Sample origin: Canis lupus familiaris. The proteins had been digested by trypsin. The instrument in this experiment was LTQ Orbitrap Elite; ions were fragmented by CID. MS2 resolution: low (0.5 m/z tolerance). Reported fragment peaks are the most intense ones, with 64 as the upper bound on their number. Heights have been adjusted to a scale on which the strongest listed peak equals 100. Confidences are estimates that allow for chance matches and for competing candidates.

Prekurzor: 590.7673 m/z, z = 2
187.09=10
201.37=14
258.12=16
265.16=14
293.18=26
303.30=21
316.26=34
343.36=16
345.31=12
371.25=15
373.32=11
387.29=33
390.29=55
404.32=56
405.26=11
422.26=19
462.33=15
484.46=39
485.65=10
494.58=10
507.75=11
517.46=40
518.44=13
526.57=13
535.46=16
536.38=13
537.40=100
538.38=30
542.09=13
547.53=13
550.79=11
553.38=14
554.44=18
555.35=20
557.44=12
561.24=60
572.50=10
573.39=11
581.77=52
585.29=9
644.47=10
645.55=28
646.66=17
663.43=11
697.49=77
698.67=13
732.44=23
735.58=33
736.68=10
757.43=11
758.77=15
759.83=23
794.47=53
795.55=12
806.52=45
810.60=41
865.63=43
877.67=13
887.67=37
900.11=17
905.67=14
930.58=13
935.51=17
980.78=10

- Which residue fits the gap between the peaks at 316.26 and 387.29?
  Delta = 71.03; match: alanine (A) (residue mass 71.04).

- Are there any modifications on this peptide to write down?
  The answer is yes: oxidation on M8.

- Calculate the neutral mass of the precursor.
  The value is 1179.520 Da, the product of (m/z − 1.00728) and 2.

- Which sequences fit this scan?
  NNSAKENM[Oxidation]EK (very high, 98%)

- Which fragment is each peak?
  b(3) = 316.26; b(4) = 387.29; y(4) = 537.40; y(4) isotope = 538.38; p-H2O²⁺ = 581.77; b(6) = 644.47; y(6) = 794.47; y(6) isotope = 795.55; y(7) = 865.63; y(8)-NH3 = 935.51

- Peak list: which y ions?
  y4, y6 and y7.

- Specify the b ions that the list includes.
  b3, b4 and b6.

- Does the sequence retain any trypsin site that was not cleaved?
  1, after K5.

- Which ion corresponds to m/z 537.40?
  m/z 537.40: y(4), the last 4 residues (NMEK), charge 1+.